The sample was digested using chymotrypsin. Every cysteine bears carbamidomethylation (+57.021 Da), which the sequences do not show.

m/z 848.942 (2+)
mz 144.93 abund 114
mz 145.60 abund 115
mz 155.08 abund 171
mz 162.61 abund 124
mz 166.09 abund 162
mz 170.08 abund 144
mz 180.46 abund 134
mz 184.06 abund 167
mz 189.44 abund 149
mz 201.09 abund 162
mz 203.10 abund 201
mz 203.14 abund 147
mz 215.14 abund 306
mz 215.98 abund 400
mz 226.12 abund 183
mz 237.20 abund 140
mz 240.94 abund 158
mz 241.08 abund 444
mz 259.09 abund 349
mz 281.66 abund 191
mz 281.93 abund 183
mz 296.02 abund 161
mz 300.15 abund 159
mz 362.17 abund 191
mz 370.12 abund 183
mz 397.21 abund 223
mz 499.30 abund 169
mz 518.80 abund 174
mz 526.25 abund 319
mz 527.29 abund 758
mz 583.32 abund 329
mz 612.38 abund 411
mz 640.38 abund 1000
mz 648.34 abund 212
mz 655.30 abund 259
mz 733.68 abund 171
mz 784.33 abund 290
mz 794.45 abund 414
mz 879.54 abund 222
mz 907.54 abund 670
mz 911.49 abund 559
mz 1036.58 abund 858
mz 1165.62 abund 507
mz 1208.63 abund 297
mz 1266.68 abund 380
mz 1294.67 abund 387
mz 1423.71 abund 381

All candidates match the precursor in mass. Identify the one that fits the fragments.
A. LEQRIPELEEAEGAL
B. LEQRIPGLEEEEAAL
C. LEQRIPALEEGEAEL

LEQRIPGLEEEEAAL, choice B. Tally of matched b and y ions: 3 for A, 11 for B and 2 for C.

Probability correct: 99%
Assignments: {"155.08": "PG internal", "201.09": "EA internal", "203.14": "y_2", "215.14": "a_2", "241.08": "EE-H2O internal", "259.09": "EE internal", "300.15": "GLE internal", "397.21": "PGLE internal", "499.30": "a_4", "518.80": "b_9++", "526.25": "PGLEE internal", "527.29": "b_4", "583.32": "b_10++", "612.38": "a_5", "640.38": "b_5", "655.30": "PGLEEE internal", "794.45": "b_7", "879.54": "a_8", "907.54": "b_8", "1036.58": "b_9", "1165.62": "b_10", "1266.68": "a_11", "1294.67": "b_11", "1423.71": "b_12"}